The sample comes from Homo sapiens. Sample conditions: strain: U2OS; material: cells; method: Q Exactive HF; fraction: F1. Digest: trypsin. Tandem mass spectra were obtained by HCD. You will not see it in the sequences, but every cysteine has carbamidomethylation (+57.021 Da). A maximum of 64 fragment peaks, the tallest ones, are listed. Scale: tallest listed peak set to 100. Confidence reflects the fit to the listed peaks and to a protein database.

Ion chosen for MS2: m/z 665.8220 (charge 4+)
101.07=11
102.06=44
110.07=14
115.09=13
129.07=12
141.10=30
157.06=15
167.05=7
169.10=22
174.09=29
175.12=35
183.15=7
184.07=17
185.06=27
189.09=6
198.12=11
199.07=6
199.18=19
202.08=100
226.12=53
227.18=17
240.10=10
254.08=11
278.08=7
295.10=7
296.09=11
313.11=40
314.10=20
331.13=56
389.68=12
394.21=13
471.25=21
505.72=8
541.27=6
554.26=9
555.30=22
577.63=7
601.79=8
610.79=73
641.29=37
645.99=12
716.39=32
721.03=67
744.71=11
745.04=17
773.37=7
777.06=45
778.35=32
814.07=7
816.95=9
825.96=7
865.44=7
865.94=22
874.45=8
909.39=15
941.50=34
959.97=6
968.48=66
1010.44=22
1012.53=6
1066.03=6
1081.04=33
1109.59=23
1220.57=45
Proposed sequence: NSEPAPQPHRPLDPLTMHSTYDR via the M+1 peak
Conf.: highly likely, 85%
Modified residues: none; Calculated monoisotopic mass: 2658.2609 Da; Share of listed intensity explained: 77%; Source protein: E3 SUMO-protein ligase PIAS4 (PIAS4, Q8N2W9); Residues: 70-92; Organism: Homo sapiens
Interpreted peaks: 175.12 = y1, 554.26 = y4, 641.29 = y5, 778.35 = y6, 389.68 = y6^2, 909.39 = y7, 1010.44 = y8, 505.72 = y8^2, 1220.57 = y10, 610.79 = y10^2, 773.37 = y13^2, 968.48 = y16^2, 645.99 = y16^3, 1081.04 = y18^2, 721.03 = y18^3, 744.71 = y19^3, 777.06 = y20^3, 202.08 = b2, 331.13 = b3, 601.79 = y10-H2O^2, 959.97 = y16-NH3^2, 184.07 = b2-H2O, 185.06 = b2-NH3, 313.11 = b3-H2O, 314.10 = b3-NH3, 174.09 = a2, 141.10 = internal PA-CO, 169.10 = internal PA, 189.09 = internal ST, 198.12 = internal PQ-CO, 226.12 = internal PQ, 394.21 = internal PAPQ, 716.39 = internal PHRPLD, 101.07 = imm. Q, 102.06 = imm. E, 110.07 = imm. H, 745.04 = y19^3 M+1